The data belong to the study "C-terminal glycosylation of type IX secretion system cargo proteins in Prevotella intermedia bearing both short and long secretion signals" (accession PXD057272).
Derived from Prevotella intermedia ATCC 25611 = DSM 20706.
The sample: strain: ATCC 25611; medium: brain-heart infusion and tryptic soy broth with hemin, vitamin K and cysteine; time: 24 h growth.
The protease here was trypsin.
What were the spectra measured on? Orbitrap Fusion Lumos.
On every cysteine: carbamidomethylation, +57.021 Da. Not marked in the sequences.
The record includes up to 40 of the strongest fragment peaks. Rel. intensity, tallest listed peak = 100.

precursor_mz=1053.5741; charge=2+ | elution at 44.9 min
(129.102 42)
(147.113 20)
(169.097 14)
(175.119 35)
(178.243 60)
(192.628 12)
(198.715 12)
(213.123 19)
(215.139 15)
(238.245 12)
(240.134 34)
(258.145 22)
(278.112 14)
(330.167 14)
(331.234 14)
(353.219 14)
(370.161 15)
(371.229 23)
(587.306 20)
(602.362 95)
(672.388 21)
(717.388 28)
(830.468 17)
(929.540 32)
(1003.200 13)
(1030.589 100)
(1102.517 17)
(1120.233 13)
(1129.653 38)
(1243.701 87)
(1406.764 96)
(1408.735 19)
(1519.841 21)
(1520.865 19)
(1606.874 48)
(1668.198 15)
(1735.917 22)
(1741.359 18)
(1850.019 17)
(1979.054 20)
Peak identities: 175.119 y1 +R, 602.362 y5, 717.388 y6 +D, 830.468 y7 +L, 929.540 y8 +V, 1030.589 y9 +T, 1129.653 y10 +V, 1243.701 y11 +N, 1406.764 y12 +Y, 1519.841 y13 +L, 1606.874 y14 +S, 1735.917 y15 +E, 258.145 b2 +KE, 371.229 b3 +I, 587.306 b5 +ES, 240.134 b2-18, 353.219 b3-18, 215.139 internal TI, 278.112 internal YN, 330.167 internal IES
Leading candidate: KEIESLYNVTVLDVNTIR - 0.99
Modifications: none; Precursor mass error: -1.5 ppm; Bond coverage: 13 of 17; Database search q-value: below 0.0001; Organism: Prevotella intermedia; Neutral mass: 2105.134 Da; Order taken from the database: K1-E2, V14-I17